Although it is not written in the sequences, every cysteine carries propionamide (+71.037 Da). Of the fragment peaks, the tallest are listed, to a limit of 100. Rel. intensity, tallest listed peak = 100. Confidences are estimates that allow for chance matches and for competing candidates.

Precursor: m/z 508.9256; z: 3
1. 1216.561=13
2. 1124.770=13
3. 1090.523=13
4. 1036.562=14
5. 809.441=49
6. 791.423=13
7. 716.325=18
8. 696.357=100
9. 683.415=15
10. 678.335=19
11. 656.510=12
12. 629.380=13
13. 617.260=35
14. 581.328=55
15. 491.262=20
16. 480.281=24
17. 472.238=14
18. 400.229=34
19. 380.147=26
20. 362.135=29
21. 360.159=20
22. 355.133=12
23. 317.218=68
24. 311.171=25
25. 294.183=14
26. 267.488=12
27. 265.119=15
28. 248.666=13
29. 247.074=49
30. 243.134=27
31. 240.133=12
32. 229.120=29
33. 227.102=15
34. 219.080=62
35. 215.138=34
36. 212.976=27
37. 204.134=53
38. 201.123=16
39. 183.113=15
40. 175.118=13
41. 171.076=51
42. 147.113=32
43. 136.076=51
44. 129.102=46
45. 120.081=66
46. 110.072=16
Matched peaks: y1 = 147.113; y2 = 204.134; y3 = 317.218; y4 = 480.281; y5 = 581.328; y6 = 696.357; y7 = 809.441; y10 = 1036.562; b2 = 247.074; b3 = 360.159; b6 = 617.260; b7 = 716.325; y1-H2O = 129.102; y7-H2O = 791.423; a2 = 219.080; internal LD-CO = 201.123; internal LE-CO = 215.138; internal LD = 229.120; internal LE = 243.134; internal TY = 265.119; internal DTY-H2O = 362.135; internal DTY = 380.147; Imm-Y = 136.076
Top candidate: DMLEAGVLDTYLGK, probability 99%
PTMs: none; Formula: C67H109N15O23S; Mass error: +0.5 ppm; Matched intensity: 65%; Bond coverage: 11 of 13; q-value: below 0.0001; Residues the ladder does not order: D1-M2, A5-G6

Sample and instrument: This sample is of Bos taurus origin. Experimental condition: strain: German Holstein; material: kidney cortex and medulla; medium: total mixed ration, 15% crude protein. For digestion, trypsin was used. The mass spectrometer was Q Exactive HF.